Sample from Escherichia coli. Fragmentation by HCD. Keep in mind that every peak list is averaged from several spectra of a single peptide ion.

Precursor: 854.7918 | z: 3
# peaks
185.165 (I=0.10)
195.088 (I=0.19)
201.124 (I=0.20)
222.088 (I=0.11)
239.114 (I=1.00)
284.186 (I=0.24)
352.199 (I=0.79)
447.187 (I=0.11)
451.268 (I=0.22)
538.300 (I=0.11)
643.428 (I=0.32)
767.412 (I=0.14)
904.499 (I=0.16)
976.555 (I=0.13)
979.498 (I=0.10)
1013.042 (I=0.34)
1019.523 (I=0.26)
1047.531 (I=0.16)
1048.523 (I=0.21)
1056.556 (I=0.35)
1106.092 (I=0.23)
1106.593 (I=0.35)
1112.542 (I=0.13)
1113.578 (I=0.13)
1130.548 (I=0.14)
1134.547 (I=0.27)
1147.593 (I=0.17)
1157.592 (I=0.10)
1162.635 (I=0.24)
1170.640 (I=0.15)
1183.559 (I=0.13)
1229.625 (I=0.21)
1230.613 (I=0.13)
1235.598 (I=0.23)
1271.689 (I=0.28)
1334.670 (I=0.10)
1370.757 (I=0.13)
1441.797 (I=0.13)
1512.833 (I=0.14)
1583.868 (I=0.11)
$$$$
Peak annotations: b2 239.114; b3 352.199; y21^2 1056.556; y22^2 M+1 1106.593; y20^2 1013.042; y5 643.428; y11 1271.689; y23^2 1162.635; y22^2 1106.092; b4 451.268; internal VT 201.124; internal GH 195.088; y10 1170.640; y14 1512.833; y8 976.555; y12 1370.757; y13 1441.797; y15 1583.868; b5 538.300; b10 979.498
Match: THLVSPAMAAAAAVTGHFADIRNIK
Probability correct: 0.99
Other candidates: none
Mods: none | Formula: C113H184N34O32S | Calculated monoisotopic mass: 2561.3537 Da | Share of listed intensity explained: 63% | Backbone bonds with an ion: 12 of 24 | From protein: 3-isopropylmalate dehydratase large subunit (leuC, P0A6A6) | Position in protein: 442-466 | Organism: Escherichia coli